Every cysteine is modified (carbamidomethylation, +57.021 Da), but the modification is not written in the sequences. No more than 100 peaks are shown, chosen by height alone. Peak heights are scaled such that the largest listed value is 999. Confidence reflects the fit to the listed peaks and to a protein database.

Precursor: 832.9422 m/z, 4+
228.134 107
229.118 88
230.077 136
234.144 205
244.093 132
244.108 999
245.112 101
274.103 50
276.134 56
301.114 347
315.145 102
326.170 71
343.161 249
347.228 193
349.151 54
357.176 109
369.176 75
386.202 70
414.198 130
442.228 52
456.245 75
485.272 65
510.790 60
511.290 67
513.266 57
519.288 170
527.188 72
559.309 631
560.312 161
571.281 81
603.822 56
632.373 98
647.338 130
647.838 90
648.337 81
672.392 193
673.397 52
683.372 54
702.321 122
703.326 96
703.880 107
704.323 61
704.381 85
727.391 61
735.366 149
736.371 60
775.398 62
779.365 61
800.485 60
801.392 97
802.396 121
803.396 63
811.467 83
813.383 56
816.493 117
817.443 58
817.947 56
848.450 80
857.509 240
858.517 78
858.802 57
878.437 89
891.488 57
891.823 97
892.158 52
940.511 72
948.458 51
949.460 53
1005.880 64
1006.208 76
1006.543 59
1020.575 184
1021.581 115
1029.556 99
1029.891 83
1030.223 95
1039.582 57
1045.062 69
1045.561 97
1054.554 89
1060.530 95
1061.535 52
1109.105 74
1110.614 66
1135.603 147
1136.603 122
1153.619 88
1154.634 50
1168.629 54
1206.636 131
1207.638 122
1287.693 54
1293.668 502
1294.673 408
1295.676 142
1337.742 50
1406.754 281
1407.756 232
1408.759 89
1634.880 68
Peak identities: 234.144: y2; 347.228: y3; 559.309: y5; 672.392: y6; 800.485: y7; 857.509: y8; 1020.575: y9; 510.790: y9^2; 1135.603: y10; 1206.636: y11; 603.822: y11^2; 1293.668: y12; 647.338: y12^2; 1406.754: y13; 703.880: y13^2; 817.443: y15^2; 1045.062: y19^2; 1109.105: y20^2; 891.488: y24^3; 244.108: b2; 315.145: b3; 527.188: b5-17; 228.134: internal NI; 229.118: internal DI; 230.077: internal ND; 244.093: internal NE; 274.103: internal SAD; 301.114: internal AND; 326.170: internal LPD; 343.161: internal NDI; 357.176: internal NEL; 414.198: internal ANDI; 442.228: internal NDIV; 456.245: internal IVNE; 485.272: internal NELK; 245.112: b2+i; 511.290: y9^2+i; 560.312: y5+i; 647.838: y12^2+i; 648.337: y12^2+2i; 673.397: y6+i; 704.381: y13^2+i; 817.947: y15^2+i; 858.517: y8+i; 891.823: y24^3+i; 892.158: y24^3+2i; 1021.581: y9+i; 1045.561: y19^2+i; 1136.603: y10+i; 1207.638: y11+i; 1294.673: y12+i; 1295.676: y12+2i; 1407.756: y13+i; 1408.759: y13+2i
Proposed peptides: {"GWANDIVNELKLENVNIISADYGKLPDISK": "high, 99%"}
PTMs: none
Theoretical neutral mass: 3327.7351 Da
Explained intensity: 70%
Bonds covered: 17 of 29
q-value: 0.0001
Source protein: phosphoserine transaminase (Cthe_0295, A3DC54)
Species: Acetivibrio thermocellus
Neutral mass: 3327.740 Da

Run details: Digested with trypsin. These are HCD spectra acquired on Q Exactive.